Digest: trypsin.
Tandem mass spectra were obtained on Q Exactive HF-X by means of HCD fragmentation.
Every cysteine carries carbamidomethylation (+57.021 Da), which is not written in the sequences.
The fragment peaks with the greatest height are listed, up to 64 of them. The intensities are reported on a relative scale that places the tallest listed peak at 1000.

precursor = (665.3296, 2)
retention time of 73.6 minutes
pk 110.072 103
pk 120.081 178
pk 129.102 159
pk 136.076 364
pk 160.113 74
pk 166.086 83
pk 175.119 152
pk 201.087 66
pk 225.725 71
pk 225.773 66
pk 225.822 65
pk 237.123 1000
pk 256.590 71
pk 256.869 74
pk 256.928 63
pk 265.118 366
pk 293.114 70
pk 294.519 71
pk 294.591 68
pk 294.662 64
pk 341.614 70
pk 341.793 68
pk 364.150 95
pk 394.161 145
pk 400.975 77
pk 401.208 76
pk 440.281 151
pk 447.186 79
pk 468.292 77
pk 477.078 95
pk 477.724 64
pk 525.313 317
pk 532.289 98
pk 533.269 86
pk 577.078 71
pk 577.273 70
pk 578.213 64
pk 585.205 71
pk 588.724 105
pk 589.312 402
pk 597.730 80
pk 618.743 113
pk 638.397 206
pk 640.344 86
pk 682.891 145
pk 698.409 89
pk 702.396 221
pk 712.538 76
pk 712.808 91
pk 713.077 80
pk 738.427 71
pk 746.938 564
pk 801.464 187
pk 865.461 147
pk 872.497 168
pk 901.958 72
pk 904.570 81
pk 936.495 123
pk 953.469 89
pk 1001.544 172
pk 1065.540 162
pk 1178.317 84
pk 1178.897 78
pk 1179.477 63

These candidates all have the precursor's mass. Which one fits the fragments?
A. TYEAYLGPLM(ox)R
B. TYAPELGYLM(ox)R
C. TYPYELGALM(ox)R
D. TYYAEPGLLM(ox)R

Choice A (TYEAYLGPLM(ox)R). How many b and y ions does each candidate match? 10 for A, 4 for B, 4 for C and 5 for D.

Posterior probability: 0.99
Interpreted peaks:
m/z 175.12: y1
m/z 532.29: y4
m/z 589.31: y5
m/z 702.40: y6
m/z 865.46: y7
m/z 936.50: y8
m/z 1065.54: y9
m/z 533.27: y9(2+)
m/z 265.12: b2
m/z 394.16: b3
m/z 468.29: y4-CH4SO
m/z 525.31: y5-CH4SO
m/z 638.40: y6-CH4SO
m/z 801.46: y7-CH4SO
m/z 872.50: y8-CH4SO
m/z 1001.54: y9-CH4SO
m/z 447.19: b4-H2O
m/z 237.12: a2
m/z 364.15: int(YEA)
m/z 136.08: imm. Y